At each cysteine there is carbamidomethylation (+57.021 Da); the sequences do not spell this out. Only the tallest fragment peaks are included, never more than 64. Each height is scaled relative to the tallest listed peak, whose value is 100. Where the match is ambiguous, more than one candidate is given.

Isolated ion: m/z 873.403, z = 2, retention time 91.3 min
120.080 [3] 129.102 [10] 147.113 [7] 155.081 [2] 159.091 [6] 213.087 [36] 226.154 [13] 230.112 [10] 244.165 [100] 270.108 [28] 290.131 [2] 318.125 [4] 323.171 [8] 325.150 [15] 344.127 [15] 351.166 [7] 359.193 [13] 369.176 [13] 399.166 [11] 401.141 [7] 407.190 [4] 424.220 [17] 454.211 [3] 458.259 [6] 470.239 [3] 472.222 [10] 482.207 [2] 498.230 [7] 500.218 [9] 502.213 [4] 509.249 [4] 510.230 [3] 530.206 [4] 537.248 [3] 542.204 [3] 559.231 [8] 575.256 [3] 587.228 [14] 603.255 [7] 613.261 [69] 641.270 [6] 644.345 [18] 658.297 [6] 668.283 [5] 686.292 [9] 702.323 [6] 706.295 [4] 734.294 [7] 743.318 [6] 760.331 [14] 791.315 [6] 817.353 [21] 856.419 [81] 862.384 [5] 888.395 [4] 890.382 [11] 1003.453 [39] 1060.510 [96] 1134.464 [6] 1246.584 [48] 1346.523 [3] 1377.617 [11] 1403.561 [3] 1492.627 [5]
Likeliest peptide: VGPDMWGFPDWVDPK
Match probability: 0.99
Monoisotopic mass: 1744.7919 Da; Protein: Uncharacterized protein (SMACR_02037, A0A8S8ZXK6); Taxon: Sordaria macrospora; Measured neutral mass: 1744.791 Da; Order not shown by the fragments: V1-D4, P9-D10
Peak annotations: 120.08 immonium F; 129.10 a2+; 147.11 y1+; 155.08 int GP; 159.09 immonium W; 213.09 int PD; 226.15 a3+; 244.17 y2+; 270.11 int GPD; 290.13 int MW-CO; 318.13 int MW; 344.13 int PDM; 351.17 b4-H2O+; 359.19 y3+; 369.18 b4+; 399.17 int PDW; 458.26 y4+; 472.22 a5+; 482.21 b5-H2O+; 500.22 b5+; 530.21 int PDMW; 587.23 int PDMWG; 613.26 int PDWVD; 644.35 y5+; 658.30 a6+; 668.28 b6-H2O+; 686.29 b6+; 734.29 int PDMWGF; 743.32 b7+; 856.42 y7+; 890.38 b8+; 1060.51 y9+; 1246.58 y10+; 1377.62 y11+

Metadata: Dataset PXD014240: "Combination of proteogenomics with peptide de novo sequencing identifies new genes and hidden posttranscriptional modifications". The biological source of the sample is Sordaria macrospora. The digest was prepared with trypsin.